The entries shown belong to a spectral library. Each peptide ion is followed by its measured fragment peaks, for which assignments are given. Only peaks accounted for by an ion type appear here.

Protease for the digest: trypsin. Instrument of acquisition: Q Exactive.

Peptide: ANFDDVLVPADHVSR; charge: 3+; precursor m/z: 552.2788
m/z:110.0719 height:993 ion:imm(H)
m/z:120.0811 height:5039 ion:imm(F)
m/z:158.0924 height:903 ion:a2
m/z:169.0610 height:2197 ion:b2-NH3
m/z:175.1192 height:2403 ion:y1
m/z:185.1651 height:2302 ion:internal VL-CO
m/z:186.0875 height:3901 ion:b2
m/z:187.1079 height:1131 ion:internal VS
m/z:197.1294 height:576 ion:internal VP
m/z:213.1601 height:1882 ion:internal VL
m/z:215.1029 height:1448 ion:internal DV
m/z:263.1024 height:604 ion:internal FD
m/z:328.1873 height:1490 ion:internal DVL
m/z:330.1296 height:2695 ion:internal DDV
m/z:378.1298 height:1875 ion:internal FDD
m/z:391.2010 height:2329 ion:y7 2+
m/z:443.2141 height:1150 ion:internal DDVL
m/z:498.2790 height:3115 ion:y4
m/z:613.3084 height:861 ion:y5
m/z:684.3426 height:1150 ion:y6
m/z:781.3961 height:9999 ion:y7
m/z:880.4639 height:1570 ion:y8
m/z:993.5444 height:887 ion:y9
Match confidence: 99%